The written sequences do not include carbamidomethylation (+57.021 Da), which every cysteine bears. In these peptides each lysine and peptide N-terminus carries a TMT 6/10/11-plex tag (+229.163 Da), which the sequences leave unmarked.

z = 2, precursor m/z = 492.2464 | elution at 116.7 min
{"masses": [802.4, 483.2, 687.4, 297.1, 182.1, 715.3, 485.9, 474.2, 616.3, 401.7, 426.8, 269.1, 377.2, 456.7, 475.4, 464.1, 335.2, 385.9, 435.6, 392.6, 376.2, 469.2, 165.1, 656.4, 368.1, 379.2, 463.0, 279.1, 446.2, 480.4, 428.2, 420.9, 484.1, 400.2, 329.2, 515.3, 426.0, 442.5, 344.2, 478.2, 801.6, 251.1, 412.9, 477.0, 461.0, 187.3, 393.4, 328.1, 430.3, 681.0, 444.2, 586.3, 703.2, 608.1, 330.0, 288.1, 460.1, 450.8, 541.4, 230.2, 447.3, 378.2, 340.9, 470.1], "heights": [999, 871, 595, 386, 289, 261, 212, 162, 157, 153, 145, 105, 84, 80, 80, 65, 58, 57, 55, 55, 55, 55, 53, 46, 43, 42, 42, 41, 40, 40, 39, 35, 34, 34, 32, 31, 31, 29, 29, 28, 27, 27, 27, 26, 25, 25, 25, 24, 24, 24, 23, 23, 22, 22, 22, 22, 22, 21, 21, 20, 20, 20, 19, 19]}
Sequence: VDATADY - 99%
Mods: only the fixed ones
Calculated mass: 982.4810 Da
Precursor mass error: -2.8 ppm
Share of listed intensity explained: 57%
Bond coverage: 6 of 6
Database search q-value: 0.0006
Marked peaks: {"y1": 182.1, "y2-H2O": 279.1, "y2": 297.1, "b1": 329.2, "y3": 368.1, "b2": 444.2, "y4": 469.2, "y4 13C": 470.1, "parent-H2O++": 483.2, "b3": 515.3, "b4": 616.3, "b5": 687.4, "b6": 802.4}

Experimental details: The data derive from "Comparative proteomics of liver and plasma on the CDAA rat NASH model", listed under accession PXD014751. The sample was obtained from Rattus norvegicus. Experimental condition: strain: Han Wistar (RjHan:WI); time: 12 weeks on diet; diet: CDAA and CSAA animals mixed in one TMT plex. Proteolysis: trypsin. The mass spectrometer used was Orbitrap Fusion Lumos, with CID as the fragmentation method. Expect fragment mass errors of up to 0.5 m/z.